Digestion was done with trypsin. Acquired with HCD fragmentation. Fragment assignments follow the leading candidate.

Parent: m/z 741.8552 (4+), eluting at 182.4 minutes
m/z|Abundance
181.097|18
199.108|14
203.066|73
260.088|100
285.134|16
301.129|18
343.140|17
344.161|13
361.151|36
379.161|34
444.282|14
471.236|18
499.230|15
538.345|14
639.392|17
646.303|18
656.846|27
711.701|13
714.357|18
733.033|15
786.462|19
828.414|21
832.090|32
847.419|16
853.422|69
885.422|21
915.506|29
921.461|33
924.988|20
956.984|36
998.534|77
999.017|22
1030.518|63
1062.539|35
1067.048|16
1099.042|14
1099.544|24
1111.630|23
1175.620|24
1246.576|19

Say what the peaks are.
538.35 y4, 639.39 y5 +T, 786.46 y6 +F, 915.51 y7 +E, 1062.54 y8 +M[+15.9949], 1175.62 y9 +L, 656.85 y10 2+ +H, 714.36 y11 2+ +D, 828.41 y13 2+ +ID, 921.46 y15 2+ +SV, 956.98 y16 2+ +A, 1030.52 y17 2+ +F, 1099.04 y18 2+ +H, 733.03 y18 3+, 853.42 y21 3+ +PTY, 203.07 b2 +SD, 260.09 b3 +G, 1111.63 y9-CH4SO, 924.99 y16-CH4SO 2+, 1067.05 y18-CH4SO 2+, 181.10 internal-PT-H2O, 199.11 internal-PT, 285.13 internal-HF, 301.13 internal-YH, 499.23 internal-PTYH, 646.30 internal-PTYHF, 1099.54 y18 2+ iso1

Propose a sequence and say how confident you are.
1. SDGFPTYHFASVIDDHLM[+15.9949]EFTHIIR (99%)

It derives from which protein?
Glutamate--tRNA ligase (gltX, Q9F724), residues 197 to 221.

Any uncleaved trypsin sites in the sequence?
No.